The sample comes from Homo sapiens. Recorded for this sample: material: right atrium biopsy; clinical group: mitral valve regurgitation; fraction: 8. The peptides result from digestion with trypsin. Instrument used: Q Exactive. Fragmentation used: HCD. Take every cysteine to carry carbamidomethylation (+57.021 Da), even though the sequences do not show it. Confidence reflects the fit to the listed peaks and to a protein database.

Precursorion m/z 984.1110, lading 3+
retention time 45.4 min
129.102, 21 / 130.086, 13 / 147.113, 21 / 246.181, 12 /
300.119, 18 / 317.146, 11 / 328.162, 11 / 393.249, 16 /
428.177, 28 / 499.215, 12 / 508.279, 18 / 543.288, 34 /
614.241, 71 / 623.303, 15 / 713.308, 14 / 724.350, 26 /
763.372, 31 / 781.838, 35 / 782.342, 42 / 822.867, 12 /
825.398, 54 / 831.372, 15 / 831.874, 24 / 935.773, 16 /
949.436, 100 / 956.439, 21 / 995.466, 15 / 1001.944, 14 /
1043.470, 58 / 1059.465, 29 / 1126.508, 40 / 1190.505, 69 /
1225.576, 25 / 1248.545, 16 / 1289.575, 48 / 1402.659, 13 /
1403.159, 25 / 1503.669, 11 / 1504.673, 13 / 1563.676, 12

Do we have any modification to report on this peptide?
Yes, modified as follows: oxidation on M19.

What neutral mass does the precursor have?
Subtract 1.00728 from the m/z and multiply the result by 3: 2949.311 Da.

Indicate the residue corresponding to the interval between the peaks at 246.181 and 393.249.
Gap 147.068: phenylalanine (F), residue mass 147.068.

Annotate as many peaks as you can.
y1-H2O (129.102), y1-NH3 (130.086), y1 (147.113), y2 (246.181), int(PSD) (300.119), int(GGNV) (328.162), y3 (393.249), int(PSDQ) (428.177), int(PSDQA) (499.215), y4 (508.279), b6 (543.288), int(PSDQAD) (614.241), y5 (623.303), y6 (724.350), b8 (763.372), b16(2+) (781.838), b16(2+) isotope (782.342), b17-NH3(2+) (822.867), y7 (825.398), b17(2+) (831.372), b17(2+) isotope (831.874), b10 (949.436), y8 (956.439), y9 (1043.470), y10-CH4SO (1126.508), y10 (1190.505), y11-CH4SO (1225.576), b13 (1248.545), y11 (1289.575), y13 (1503.669), y13 isotope (1504.673)

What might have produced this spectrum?
1. SKGGNVGYGEPSDQADVVM[Oxidation]SMTTDDFVK [95%]

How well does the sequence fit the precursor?
The calculated m/z is 984.1075, so the error is +3.5 ppm.